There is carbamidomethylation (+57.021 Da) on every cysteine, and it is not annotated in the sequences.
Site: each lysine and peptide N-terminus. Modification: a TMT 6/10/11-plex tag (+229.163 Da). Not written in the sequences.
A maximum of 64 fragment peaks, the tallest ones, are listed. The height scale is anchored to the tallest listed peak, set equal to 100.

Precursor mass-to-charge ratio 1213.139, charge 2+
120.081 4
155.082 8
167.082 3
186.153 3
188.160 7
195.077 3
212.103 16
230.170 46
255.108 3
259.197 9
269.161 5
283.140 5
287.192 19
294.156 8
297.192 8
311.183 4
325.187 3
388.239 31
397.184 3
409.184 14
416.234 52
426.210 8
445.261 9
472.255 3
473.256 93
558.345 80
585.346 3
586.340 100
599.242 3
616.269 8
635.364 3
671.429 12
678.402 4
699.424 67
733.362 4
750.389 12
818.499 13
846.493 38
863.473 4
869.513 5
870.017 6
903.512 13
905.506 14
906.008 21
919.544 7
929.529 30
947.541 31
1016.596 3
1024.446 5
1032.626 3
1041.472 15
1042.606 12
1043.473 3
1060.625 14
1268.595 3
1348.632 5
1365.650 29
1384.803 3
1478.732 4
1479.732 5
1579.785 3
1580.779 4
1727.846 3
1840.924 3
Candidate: GEGILFTLPGGIPGRDPNANNS
Match confidence: high, 99%
Share of listed intensity explained: 87%
Cleavages seen: 11 of 21
Peptide ends: one end was not made by the enzyme
Order taken from the database: G10-I12, P13-D16, P17-S22
What each peak is: 616.269 is y6; 1041.472 is y10; 1268.595 is y13; 1365.650 is y14; 1478.732 is y15; 1579.785 is y16; 287.192 is b1; 416.234 is b2; 473.256 is b3; 586.340 is b4; 699.424 is b5; 846.493 is b6; 947.541 is b7; 1060.625 is b8; 1384.803 is b12; 905.506 is b16(2+); 599.242 is y6-NH3; 1024.446 is y10-NH3; 1348.632 is y14-NH3; 929.529 is b7-H2O; 1042.606 is b8-H2O; 259.197 is a1; 388.239 is a2; 445.261 is a3; 558.345 is a4; 671.429 is a5; 818.499 is a6; 919.544 is a7; 1032.626 is a8; 155.082 is int PG; 212.103 is int PN; 283.140 is int PNA; 311.183 is int PGR; 325.187 is int LPGG; 397.184 is int PNAN; 426.210 is int PGRD; 120.081 is immonium F; 230.170 is cleaved tag; 906.008 is b16(2+) 13C; 1479.732 is y15 13C; 1580.779 is y16 13C

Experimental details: Taxon: Mus musculus. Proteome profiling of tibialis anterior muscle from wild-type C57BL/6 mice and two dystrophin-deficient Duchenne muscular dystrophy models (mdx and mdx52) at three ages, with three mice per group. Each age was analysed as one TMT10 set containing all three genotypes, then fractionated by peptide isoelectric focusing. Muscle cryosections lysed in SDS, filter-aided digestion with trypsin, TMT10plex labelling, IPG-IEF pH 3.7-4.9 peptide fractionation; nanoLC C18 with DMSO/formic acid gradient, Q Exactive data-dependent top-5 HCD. Recorded for this sample: strain: C57BL/6 background; material: tibialis anterior muscle; health: mixed: healthy and Duchenne muscular dystrophy models; time: 16 weeks of age; multiplexed genotypes: wild type, mdx, mdx52 (3 mice each); fraction: IEF fraction 26. Proteins were subjected to digestion with trypsin. Acquisition details: instrument Q Exactive, fragmentation HCD.